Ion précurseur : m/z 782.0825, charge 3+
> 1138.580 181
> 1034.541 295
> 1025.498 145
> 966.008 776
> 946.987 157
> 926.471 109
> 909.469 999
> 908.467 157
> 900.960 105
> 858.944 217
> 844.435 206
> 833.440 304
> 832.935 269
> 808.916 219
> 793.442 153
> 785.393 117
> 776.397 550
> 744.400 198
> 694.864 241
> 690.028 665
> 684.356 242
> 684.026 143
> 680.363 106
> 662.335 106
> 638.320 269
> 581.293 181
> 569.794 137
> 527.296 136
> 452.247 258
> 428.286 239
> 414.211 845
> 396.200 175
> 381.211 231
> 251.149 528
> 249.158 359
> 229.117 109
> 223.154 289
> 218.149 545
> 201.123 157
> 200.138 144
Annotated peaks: 218.149: y2, 381.211: y3, 452.247: y4, 581.293: y5, 680.363: y6, 793.442: y7, 908.467: y8, 858.944: y15^2+, 909.469: y16^2+, 966.008: y17^2+, 1034.541: y18^2+, 690.028: y18^3+, 414.211: b3, 527.296: b4, 662.335: b11^2+, 776.397: b13^2+, 832.935: b14^2+, 946.987: b16^2+, 200.138: y2-H2O, 201.123: y2-NH3, 900.960: y16-NH3^2+, 396.200: b3-H2O, 249.158: a2, 223.154: int(LH-CO), 229.117: int(ID), 251.149: int(LH), 833.440: b14^2+ isotope
Peptide matches: {"YLHLTGRPQEQIDLVEAYAK": "high, 99%"}
Modifications: none; Precursor mass error: +1.4 ppm; Backbone bonds with an ion: 12 of 19; Precursor neutral mass: 2343.226 Da; Order not fixed by the main ion series: Y1-L2, G6-Q11, A19-K20

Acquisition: Recorded for this sample: organism: Homo sapiens; material: dental calculus (archaeological). Proteolysis was carried out with trypsin. MS/MS on Q Exactive Plus, fragmentation by HCD.